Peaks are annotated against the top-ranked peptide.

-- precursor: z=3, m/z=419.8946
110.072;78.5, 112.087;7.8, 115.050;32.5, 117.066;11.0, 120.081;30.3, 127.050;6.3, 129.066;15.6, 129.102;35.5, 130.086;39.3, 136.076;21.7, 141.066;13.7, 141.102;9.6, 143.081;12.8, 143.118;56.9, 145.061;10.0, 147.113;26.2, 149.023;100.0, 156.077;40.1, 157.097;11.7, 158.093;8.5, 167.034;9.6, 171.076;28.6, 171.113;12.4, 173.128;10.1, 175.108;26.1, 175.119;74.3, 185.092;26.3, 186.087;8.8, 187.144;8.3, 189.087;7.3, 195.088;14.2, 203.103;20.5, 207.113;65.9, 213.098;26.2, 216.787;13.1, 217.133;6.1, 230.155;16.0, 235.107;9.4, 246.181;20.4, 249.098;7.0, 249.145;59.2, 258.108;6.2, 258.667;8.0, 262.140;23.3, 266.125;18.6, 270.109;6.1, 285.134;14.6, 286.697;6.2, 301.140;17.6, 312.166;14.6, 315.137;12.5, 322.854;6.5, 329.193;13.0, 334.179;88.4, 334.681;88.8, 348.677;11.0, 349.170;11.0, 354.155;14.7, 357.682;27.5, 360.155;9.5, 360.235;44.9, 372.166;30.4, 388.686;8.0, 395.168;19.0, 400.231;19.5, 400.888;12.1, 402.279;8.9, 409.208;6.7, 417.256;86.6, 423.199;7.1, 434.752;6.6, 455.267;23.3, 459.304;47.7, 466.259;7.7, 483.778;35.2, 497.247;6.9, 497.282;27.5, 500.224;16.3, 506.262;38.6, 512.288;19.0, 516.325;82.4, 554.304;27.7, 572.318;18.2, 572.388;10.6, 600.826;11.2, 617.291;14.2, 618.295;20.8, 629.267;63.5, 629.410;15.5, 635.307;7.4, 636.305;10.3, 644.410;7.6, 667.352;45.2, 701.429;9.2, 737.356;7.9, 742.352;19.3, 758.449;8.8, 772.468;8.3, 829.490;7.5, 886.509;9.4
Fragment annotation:
- 175.119: y1
- 417.256: y2
- 516.325: y3
- 258.667: y3++
- 629.410: y4
- 758.449: y5
- 886.509: y6
- 512.288: y7++
- 235.107: b2
- 372.166: b3
- 500.224: b4
- 629.267: b5
- 315.137: b5++
- 742.352: b6
- 158.093: y1-NH3
- 400.231: y2-NH3
- 434.752: y6-H2O++
- 354.155: b3-H2O
- 207.113: a2
- 395.168: int HQE
- 110.072: imm H
- 112.087: imm R-NH3
- 120.081: imm F
Peptide matches: {"SFHQELVK[GG]R": "99%"}
Mods: a diglycine remnant of ubiquitin on K8; Elemental formula: C55H88N18O16; Calculated monoisotopic mass: 1256.6626 Da; Error: -0.5 ppm; Matched intensity: 31%; Cleavages seen: 7 of 8; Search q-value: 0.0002; From protein: asparagine synthase (glutamine-hydrolyzing) (A0A0F7SJB0); Protein positions: 400-408; Protein's organism: Phaffia rhodozyma; Neutral mass: 1256.662 Da

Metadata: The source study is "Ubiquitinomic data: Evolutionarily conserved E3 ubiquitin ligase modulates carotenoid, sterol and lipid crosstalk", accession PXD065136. Organism of origin: Phaffia rhodozyma. Sample details: strain: CBS 6938; material: cells; time: 12 h culture; extract: K-ε-GG ubiquitin remnant peptide enrichment. Digestion of the proteins employed trypsin. Instrument used: Q Exactive HF-X. Fragmentation used: HCD.